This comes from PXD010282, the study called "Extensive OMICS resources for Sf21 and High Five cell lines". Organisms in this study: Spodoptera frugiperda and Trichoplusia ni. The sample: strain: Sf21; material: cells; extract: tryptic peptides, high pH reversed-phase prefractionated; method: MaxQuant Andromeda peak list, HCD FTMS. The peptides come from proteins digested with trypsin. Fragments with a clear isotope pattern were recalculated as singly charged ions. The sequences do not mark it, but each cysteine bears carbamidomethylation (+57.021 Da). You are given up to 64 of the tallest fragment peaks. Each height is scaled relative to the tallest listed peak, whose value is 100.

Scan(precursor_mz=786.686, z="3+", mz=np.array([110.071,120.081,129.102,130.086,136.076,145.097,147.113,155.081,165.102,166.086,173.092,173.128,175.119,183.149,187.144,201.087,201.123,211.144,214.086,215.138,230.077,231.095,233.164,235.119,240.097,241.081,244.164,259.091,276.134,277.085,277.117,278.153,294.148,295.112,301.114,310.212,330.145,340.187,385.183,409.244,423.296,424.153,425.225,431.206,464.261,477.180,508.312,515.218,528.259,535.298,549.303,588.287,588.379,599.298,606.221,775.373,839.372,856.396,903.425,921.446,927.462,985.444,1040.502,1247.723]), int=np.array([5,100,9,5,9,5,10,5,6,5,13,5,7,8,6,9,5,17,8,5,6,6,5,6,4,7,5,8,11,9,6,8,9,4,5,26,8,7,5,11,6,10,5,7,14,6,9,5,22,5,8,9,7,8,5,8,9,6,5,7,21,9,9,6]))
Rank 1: EAFM[+15.9949]EFLNDFLEQEAPHM[+15.9949]K, fairly high, 90%
Modified residues: oxidation on M4 and oxidation on M18
Formula: C105H152N24O34S2
Intensity explained: 46%
Order taken from the database: E1-A2, F3-L11, Q13-E14
Fragment matches:
Imm-F 120.081
y4 528.259
y4-CH4SO 464.261
a2 173.092
int FM[+15.9949]E 424.153
y1 147.113
b2 201.087
y7-NH3 839.372
y1-H2O 129.102
y2 294.148
y8 985.444
b3-H2O 330.145
y5 599.298
y8-CH4SO 921.446
y3 431.206
y7 856.396
b4-H2O 477.180
y1-NH3 130.086
b5-H2O 606.221
Imm-H 110.071
y5-CH4SO 535.298